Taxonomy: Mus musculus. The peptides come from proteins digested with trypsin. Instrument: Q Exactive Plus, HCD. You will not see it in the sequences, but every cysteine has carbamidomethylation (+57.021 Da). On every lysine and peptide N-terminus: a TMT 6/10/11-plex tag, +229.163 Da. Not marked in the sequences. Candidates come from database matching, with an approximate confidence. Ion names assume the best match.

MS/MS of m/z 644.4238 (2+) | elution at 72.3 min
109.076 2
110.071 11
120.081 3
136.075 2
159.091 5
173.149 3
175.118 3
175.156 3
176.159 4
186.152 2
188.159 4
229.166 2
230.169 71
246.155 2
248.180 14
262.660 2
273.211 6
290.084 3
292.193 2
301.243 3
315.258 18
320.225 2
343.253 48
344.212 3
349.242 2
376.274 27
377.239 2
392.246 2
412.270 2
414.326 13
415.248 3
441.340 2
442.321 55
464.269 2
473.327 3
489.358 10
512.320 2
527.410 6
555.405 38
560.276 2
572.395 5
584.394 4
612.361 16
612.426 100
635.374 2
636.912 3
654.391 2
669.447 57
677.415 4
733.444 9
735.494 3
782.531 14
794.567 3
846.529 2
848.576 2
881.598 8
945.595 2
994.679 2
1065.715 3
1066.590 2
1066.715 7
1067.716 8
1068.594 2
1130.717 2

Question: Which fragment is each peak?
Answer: y1 (376.274); y2 (489.358); y4 (733.444); y5 (846.529); y6 (945.595); b1 (343.253); b2 (442.321); b3 (555.405); y3-64 (572.395); y4-64 (669.447); y5-64 (782.531); y6-64 (881.598); b5-64 (735.494); b6-64 (848.576); a1 (315.258); a2 (414.326); a3 (527.410); parent-64^2 (612.426); whole tag (230.169)

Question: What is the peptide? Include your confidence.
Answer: LVLPM(+15.99)IK
Certainty: 99%

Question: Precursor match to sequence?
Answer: The calculated m/z equals 644.4274; accordingly, the error equals -5.5 ppm.

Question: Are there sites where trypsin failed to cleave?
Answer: No missed cleavages.

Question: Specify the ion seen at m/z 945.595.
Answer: The annotation at m/z 945.595 is y6, which stands for the last 6 residues (VLPMIK), charge 1+.